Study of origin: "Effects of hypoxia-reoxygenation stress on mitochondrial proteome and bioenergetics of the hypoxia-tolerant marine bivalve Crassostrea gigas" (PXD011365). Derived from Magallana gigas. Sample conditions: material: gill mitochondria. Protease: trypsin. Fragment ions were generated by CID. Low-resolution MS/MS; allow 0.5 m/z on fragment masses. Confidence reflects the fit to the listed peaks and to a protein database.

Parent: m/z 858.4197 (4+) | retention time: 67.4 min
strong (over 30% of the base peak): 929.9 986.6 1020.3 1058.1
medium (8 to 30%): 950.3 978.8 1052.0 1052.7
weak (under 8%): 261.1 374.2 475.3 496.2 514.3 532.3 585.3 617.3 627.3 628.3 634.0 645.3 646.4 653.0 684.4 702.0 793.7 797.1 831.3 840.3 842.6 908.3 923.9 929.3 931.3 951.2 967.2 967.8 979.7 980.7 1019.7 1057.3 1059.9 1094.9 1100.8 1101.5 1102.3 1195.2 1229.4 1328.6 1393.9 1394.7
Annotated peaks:
950.3	y_15²⁺
978.8	y_16²⁺ +G
653.0	y_16³⁺
702.0	y_17³⁺ +F
1101.5	y_18²⁺ +V
1393.9	y_24²⁺
967.2	y_25³⁺ +I
986.6	y_26³⁺ +G
1020.3	y_27³⁺ +T
261.1	b_2 +ME
645.3	b_6
1052.7	b_20²⁺
1057.3	b_28³⁺
627.3	b_6-H2O
628.3	b_6-H2O iso1
646.4	b_6 iso1
Candidates, best first:
1. MEITGIPTAEGEVFGPEM[Oxidation]TPLKQEEYKFDK, probability 90%
PTMs: oxidation on M18; Elemental formula: C153H236N34O51S2; Precursor mass error: +4.0 ppm; Share of listed intensity explained: 42%; Bond coverage: 11 of 29; Residues whose order the peaks leave open: M1-E2, P7-E12, P16-P20, L21-F28, D29-K30